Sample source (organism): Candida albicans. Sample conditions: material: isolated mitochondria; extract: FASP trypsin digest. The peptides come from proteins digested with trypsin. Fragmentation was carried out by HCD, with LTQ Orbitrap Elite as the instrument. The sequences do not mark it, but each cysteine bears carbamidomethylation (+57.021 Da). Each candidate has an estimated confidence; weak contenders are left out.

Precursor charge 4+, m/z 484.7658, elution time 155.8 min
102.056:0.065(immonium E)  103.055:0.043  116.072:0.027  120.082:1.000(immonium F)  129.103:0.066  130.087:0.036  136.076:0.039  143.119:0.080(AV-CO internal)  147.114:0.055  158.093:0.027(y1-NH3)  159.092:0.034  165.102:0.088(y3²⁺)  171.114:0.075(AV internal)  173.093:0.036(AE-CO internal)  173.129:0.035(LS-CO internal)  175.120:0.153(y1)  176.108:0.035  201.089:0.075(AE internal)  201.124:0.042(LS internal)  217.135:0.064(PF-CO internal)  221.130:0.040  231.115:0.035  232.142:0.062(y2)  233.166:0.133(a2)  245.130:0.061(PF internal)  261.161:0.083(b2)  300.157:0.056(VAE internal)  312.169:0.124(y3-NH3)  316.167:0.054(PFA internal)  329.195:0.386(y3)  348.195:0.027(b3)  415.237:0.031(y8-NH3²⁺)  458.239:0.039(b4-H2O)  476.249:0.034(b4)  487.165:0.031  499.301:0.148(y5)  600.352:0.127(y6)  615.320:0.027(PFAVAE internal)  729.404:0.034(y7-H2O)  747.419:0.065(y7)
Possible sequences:
1) FLSQPFAVAEVFTGIPGR | near certain, 99%
Modified residues: none; Elemental formula: C92H138N22O24; Monoisotopic mass: 1935.0254 Da; Explained intensity: 88%; Bonds covered: 9 of 17; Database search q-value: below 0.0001; From protein: ATP synthase subunit beta (ATP2, A0A1D8PKZ9); Position in protein: 439-456; Order not fixed by the main ion series: F1-L2, P5-V11, G14-I15